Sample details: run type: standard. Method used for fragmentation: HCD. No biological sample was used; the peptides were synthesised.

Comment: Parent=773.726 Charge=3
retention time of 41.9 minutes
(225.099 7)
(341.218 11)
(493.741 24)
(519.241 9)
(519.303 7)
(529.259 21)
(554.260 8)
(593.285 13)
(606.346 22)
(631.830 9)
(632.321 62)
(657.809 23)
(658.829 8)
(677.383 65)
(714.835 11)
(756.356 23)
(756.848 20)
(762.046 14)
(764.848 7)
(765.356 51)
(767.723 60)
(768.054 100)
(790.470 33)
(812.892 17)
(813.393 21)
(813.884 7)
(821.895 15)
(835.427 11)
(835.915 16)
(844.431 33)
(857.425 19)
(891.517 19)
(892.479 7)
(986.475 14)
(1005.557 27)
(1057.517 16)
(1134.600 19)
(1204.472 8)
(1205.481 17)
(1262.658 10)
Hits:
1) SHFFLPQEAQENTIASSLTAK [99%]
Mods: none | Formula: C103H159N27O34 | Monoisotopic mass: 2318.1543 Da | Share of listed intensity explained: 90% | Neutral mass: 2318.156 Da | Residues whose order the peaks leave open: S1-H2, P6-Q7, S16-K21
Interpreted peaks:
mz,ion
225.099,b2
493.741,b8^2
519.241,b4
529.259,b9^2
554.260,internal PQEAQ
593.285,b10^2
606.346,y6
631.830,y12^2
632.321,b5
657.809,b11^2
677.383,y7
714.835,b12^2
756.356,b13-18^2
756.848,b13-17^2
765.356,b13^2
767.723,precursor-18^3
768.054,precursor-17^3
790.470,y8
812.892,b14-18^2
813.393,b14-17^2
821.895,b14^2
835.427,y16-18^2
835.915,y16-17^2
844.431,y16^2
857.425,b7
891.517,y9
986.475,b8
1005.557,y10
1057.517,b9
1134.600,y11
1262.658,y12